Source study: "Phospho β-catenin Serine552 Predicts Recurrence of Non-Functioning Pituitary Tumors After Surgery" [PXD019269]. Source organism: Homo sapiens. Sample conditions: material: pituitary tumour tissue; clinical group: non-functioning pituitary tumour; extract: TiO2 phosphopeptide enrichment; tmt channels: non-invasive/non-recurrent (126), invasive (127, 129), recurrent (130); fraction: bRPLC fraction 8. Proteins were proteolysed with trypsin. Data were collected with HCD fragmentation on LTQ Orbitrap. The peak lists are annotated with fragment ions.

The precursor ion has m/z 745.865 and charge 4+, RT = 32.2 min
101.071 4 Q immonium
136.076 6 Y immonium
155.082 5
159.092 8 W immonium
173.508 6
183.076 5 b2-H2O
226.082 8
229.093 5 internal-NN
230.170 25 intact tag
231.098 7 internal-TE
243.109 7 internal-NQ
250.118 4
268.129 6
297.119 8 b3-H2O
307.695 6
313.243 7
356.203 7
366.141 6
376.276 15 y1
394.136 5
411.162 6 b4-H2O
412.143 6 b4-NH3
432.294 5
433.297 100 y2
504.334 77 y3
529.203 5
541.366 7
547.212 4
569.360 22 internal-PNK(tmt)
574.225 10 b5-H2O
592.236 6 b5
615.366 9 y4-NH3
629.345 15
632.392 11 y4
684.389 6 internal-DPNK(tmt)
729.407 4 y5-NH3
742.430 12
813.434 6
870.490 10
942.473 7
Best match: EANNYEEDPNK(tmt)PTSWTENQAGK(tmt)
Match confidence: tentative
Precursor neutral mass: 2979.431 Da